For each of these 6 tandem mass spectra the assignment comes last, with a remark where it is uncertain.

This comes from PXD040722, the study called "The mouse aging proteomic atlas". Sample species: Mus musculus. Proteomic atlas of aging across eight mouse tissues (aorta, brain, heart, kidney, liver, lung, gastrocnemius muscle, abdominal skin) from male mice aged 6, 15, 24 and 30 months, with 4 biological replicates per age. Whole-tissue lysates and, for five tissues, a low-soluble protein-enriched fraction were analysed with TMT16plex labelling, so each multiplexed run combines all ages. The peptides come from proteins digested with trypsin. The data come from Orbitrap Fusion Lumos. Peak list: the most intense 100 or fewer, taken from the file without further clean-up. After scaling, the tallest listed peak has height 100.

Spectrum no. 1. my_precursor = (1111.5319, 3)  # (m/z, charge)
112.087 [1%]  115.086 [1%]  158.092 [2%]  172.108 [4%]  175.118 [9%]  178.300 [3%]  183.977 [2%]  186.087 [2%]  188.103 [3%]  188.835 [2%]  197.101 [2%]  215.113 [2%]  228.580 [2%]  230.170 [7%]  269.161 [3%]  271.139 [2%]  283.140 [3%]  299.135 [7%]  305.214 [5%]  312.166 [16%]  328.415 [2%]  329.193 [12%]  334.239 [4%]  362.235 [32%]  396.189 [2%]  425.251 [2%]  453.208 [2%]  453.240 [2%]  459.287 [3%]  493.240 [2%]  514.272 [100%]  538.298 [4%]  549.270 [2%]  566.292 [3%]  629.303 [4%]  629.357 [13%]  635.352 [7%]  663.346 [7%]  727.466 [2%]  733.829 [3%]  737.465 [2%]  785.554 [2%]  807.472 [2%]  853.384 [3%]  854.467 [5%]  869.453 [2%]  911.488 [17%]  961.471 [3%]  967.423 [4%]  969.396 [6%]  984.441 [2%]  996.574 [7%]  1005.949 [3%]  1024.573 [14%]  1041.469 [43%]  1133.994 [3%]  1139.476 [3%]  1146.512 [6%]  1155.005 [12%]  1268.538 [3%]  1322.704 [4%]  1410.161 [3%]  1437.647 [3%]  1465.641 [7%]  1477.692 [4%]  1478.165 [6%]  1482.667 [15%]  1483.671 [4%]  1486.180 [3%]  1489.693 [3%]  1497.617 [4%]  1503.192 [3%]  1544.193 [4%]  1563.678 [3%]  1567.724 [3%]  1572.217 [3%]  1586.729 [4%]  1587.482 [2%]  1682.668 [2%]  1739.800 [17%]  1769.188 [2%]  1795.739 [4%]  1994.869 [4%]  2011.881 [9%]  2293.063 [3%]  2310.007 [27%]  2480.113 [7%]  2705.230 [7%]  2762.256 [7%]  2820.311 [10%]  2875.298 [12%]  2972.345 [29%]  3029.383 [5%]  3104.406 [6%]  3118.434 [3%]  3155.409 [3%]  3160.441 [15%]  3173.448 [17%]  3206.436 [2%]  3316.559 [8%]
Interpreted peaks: y1 +R at 175.118, y3 +PG at 329.193, y5 +GQ at 514.272, y6 +D at 629.303, y10 at 984.441, y11 +G at 1041.469, y15 at 1482.667, y21++ at 1005.949, y24++ +P[+15.9949]GQ at 1155.005, y30++ at 1437.647, y31++ +P at 1486.180, b1 +[+304.2071]-G at 362.235, b2 +P at 459.287, b4 +P[+15.9949]G at 629.357, b6 +PQ at 854.467, b7 +G at 911.488, b8 +L at 1024.573, b11 +P[+15.9949]GQ at 1322.704, b27++ at 1410.161, y1-NH3 at 158.092, y2-NH3 at 215.113, y3-NH3 at 312.166, y9-NH3 at 853.384, y10-NH3 at 967.423, y12-NH3 at 1139.476, y15-NH3 at 1465.641, a1 at 334.239, a8 at 996.574, QG internal at 186.087, GPQ internal at 283.140, P[+15.9949]GQ internal at 299.135, P[+15.9949]GPQ internal at 396.189, P[+15.9949]GPQG internal at 453.208, PP[+15.9949]GPQ internal at 493.240, P[+15.9949]GPQGL internal at 566.292, immonium R-NH3 at 112.087, cleaved tag at 305.214, y15 iso1 at 1483.671
Best candidate: [+304.2071]-GPP[+15.9949]GPQGLP[+15.9949]GQP[+15.9949]GTAGEP[+15.9949]GRDGNPGSDGQPGR
Probability: 0.40

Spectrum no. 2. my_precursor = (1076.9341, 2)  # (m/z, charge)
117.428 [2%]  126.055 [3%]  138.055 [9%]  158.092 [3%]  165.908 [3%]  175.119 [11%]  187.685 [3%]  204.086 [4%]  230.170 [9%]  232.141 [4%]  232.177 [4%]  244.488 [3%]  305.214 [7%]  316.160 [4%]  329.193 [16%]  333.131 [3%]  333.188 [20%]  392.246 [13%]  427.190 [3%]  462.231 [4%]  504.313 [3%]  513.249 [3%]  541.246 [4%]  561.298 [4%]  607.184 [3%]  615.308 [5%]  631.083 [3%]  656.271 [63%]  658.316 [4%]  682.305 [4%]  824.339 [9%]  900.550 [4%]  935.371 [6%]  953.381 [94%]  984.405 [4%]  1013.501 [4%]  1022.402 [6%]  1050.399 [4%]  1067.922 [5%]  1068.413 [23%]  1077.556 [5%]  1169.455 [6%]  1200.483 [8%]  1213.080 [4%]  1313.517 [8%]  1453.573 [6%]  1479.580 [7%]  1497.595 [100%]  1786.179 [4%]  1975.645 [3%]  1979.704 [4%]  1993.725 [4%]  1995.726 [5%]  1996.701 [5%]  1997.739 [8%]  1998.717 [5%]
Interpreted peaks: y1 +R at 175.119, y2 +G at 232.141, y3 +T at 333.188, y4 +E at 462.231, y5 +V at 561.298, y7 +C[+45.9877]N at 824.339, y8 +E at 953.381, y9 +D at 1068.413, y10 +T at 1169.455, y12 +GS at 1313.517, y14 +PS at 1497.595, b1 +[+304.2071]-S at 392.246, b2 +C[+45.9877] at 541.246, b3 +D at 656.271, b7 at 984.405, b9 +TD at 1200.483, y1-NH3 at 158.092, y3-NH3 at 316.160, y6-NH3 at 658.316, y8-H2O at 935.371, y9-H2O at 1050.399, y14-H2O at 1479.580, a2 at 513.249, precursor-H2O++ at 1067.922, cleaved tag at 305.214
Best candidate: [+304.2071]-SC[+45.9877]DPSGSTDEC[+45.9877]NVETGR
Probability: 0.90
Protein match: Laminin subunit gamma-1 (Lamc1, F8VQJ3)

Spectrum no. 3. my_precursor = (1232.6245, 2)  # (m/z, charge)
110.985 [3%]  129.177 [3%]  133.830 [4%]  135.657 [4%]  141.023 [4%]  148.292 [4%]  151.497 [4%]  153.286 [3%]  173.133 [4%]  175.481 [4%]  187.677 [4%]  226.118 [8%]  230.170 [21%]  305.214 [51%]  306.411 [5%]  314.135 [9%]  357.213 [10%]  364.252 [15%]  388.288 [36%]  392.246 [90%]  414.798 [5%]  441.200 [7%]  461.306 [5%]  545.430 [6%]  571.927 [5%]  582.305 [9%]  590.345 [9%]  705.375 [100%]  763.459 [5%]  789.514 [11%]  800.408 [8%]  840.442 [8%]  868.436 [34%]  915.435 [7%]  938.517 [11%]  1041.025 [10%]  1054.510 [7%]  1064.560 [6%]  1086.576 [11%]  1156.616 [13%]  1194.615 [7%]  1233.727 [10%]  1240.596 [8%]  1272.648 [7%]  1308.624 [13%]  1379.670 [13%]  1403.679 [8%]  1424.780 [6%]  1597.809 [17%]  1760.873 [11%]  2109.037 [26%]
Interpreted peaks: y3 +PQL at 357.213, y4 +K[+304.2071] at 789.514, y5 +C[+45.9877] at 938.517, y7 +AF at 1156.616, b1 +[+304.2071]-S at 392.246, b3 +PT at 590.345, b4 +D at 705.375, b5 +Y at 868.436, b7 +PV at 1064.560, b9 +ED at 1308.624, b10 +A at 1379.670, b13++ +FC[+45.9877]K[+304.2071] at 1054.510, a1 at 364.252, a2 at 461.306, a5 at 840.442, PQ internal at 226.118, PTD internal at 314.135, PVED internal at 441.200, C[+45.9877]K[+304.2071] internal at 582.305, AFC[+45.9877]K[+304.2071] internal at 800.408, cleaved tag at 305.214
Best candidate: [+304.2071]-SPTDYPVEDAFC[+45.9877]K[+304.2071]PQL
Probability: 0.90
Protein match: Retinoic acid-induced protein 3 (Gprc5a, Q8BHL4)

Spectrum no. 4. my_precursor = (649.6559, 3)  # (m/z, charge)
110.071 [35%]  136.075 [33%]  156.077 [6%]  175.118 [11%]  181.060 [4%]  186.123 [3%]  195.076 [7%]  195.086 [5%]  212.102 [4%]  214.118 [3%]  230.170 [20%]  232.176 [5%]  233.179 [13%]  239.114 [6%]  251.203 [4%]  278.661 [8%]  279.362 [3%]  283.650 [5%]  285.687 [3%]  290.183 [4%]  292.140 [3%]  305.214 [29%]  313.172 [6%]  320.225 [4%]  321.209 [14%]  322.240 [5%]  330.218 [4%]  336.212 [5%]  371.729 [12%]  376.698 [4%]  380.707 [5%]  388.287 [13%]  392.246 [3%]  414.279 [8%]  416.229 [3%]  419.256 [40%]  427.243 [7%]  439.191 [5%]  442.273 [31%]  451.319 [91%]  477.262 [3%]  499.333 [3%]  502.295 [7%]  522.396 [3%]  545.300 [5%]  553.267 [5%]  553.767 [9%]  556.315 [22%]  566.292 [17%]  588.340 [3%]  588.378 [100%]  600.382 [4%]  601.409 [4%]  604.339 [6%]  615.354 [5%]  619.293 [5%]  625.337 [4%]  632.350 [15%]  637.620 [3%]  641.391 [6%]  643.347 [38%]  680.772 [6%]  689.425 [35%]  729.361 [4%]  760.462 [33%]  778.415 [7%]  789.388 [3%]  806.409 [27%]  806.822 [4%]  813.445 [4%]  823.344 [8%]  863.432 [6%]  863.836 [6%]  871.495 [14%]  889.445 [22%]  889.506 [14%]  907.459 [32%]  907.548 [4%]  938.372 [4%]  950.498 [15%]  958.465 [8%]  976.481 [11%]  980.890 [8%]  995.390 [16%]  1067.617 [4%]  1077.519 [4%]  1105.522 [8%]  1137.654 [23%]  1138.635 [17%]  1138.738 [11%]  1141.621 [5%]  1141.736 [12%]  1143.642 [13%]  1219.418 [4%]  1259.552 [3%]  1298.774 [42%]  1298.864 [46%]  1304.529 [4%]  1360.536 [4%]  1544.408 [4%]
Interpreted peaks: y1 +K[+304.2071] at 451.319, y2 +H at 588.378, y3 +T at 689.425, y4 +A at 760.462, y5 +E at 889.506, b1 +[+304.2071]-H at 442.273, b2 +N at 556.315, b2++ at 278.661, b3 +S at 643.347, b4 +Y at 806.409, b5 +T at 907.459, y3-H2O++ at 336.212, y4-H2O++ at 371.729, y5-H2O at 871.495, b3-H2O at 625.337, b3-H2O++ at 313.172, b4-NH3 at 789.388, b5-H2O at 889.445, a1 at 414.279, a3 at 615.354, a4 at 778.415, TH internal at 239.114, EATH internal at 439.191, immonium H at 110.071, immonium Y at 136.075, cleaved tag at 305.214
Best candidate: [+304.2071]-HNSYTC[+45.9877]EATHK[+304.2071] via the M+2 peak
Probability: 0.90

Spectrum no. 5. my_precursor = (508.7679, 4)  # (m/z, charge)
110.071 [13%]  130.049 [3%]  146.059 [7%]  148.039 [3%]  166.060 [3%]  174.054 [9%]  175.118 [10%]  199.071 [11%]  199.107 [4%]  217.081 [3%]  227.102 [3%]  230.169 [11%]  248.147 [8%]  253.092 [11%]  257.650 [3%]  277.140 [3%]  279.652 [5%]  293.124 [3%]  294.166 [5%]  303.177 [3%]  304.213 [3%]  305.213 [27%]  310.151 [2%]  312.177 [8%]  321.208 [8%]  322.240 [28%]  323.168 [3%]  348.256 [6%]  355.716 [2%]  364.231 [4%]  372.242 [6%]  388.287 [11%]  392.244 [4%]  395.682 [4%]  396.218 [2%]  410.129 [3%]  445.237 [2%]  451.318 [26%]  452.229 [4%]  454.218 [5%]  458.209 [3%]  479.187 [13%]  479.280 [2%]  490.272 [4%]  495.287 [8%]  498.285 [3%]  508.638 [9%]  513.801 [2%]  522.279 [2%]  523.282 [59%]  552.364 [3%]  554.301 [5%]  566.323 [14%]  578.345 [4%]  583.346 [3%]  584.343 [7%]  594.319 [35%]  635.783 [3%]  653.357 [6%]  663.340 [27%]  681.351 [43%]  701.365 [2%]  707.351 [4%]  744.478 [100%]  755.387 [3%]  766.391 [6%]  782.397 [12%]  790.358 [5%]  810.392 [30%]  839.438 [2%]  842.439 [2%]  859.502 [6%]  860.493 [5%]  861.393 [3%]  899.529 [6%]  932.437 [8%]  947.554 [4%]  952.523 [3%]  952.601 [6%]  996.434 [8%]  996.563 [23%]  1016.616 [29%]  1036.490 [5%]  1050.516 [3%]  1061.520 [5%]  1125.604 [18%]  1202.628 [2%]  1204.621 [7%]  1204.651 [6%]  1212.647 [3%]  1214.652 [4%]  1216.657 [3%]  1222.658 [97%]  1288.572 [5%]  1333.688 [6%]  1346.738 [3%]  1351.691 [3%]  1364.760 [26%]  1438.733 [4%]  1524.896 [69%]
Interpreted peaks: y1 +K[+304.2071] at 451.318, y2++ +R at 304.213, y3 +H at 744.478, y4 +D at 859.502, y5 +H at 996.563, y6 +E at 1125.604, y7 +P at 1222.658, y8 +E at 1351.691, y9 +S at 1438.733, y10++ +A at 755.387, b1 +[+304.2071]-W[+31.9898] at 523.282, b2 +A at 594.319, b3 +S at 681.351, b4 +E at 810.392, b6 +PE at 1036.490, b8 +HD at 1288.572, y3-NH3++ at 364.231, y5-NH3++ at 490.272, y6-H2O++ at 554.301, y7-H2O at 1204.651, y8-H2O at 1333.688, b3-H2O at 663.340, b8-H2O++ at 635.783, a1 at 495.287, a2 at 566.323, a3 at 653.357, a4 at 782.397, SE-H2O internal at 199.071, EP-CO internal at 199.107, SE internal at 217.081, EP internal at 227.102, HD internal at 253.092, HR internal at 294.166, PEHD internal at 479.187, immonium H at 110.071, cleaved tag at 305.213
Best candidate: [+304.2071]-W[+31.9898]ASEPEHDHRK[+304.2071]
Probability: 0.90
Theoretical neutral mass: 2031.0419 Da | Bond coverage: 10 of 10 | Protein match: Cytochrome c1, heme protein, mitochondrial (Cyc1, Q9D0M3)

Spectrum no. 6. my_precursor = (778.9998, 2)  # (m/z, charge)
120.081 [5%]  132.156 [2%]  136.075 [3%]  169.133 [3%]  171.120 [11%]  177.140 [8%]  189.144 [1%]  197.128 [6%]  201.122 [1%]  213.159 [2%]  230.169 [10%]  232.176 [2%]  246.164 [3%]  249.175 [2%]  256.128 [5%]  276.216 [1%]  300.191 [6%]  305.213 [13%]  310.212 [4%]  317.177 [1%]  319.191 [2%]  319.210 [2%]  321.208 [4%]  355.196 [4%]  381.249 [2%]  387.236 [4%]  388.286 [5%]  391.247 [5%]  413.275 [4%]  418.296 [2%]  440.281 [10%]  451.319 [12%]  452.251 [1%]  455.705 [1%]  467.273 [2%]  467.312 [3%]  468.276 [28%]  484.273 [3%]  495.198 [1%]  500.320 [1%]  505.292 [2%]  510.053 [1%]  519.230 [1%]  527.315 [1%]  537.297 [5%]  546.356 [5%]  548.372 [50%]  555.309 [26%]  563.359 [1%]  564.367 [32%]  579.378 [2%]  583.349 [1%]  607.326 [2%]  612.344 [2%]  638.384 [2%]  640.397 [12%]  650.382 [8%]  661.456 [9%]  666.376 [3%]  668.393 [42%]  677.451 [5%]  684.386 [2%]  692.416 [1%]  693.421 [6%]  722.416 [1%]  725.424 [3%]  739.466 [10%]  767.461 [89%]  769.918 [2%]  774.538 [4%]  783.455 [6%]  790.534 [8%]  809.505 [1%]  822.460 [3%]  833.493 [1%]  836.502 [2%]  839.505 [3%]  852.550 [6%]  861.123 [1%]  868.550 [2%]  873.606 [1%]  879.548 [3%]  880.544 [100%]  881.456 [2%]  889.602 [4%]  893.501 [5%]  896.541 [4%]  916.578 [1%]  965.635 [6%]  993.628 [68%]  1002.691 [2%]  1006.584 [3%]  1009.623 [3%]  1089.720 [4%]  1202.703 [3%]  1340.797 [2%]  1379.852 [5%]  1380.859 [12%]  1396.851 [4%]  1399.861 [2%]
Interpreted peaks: y1 +K[+304.2071] at 451.319, y2 +P[+15.9949] at 564.367, y3 +I at 677.451, y4 +I at 790.534, y5 +V at 889.602, y6 +L at 1002.691, y7 +S at 1089.720, b1 +[+304.2071]-Y at 468.276, b2 +S at 555.309, b3 +L at 668.393, b4 +V at 767.461, b5 +I at 880.544, b6 +I at 993.628, y2-H2O at 546.356, b2-H2O at 537.297, b3-H2O at 650.382, a1 at 440.281, a2 at 527.315, a3 at 640.397, a4 at 739.466, a5 at 852.550, a6 at 965.635, SL internal at 201.122, LV internal at 213.159, SLV internal at 300.191, SLVI internal at 413.275, immonium Y at 136.075, cleaved tag at 305.213
Best candidate: [+304.2071]-YSLVIIP[+15.9949]K[+304.2071]
Probability: 0.75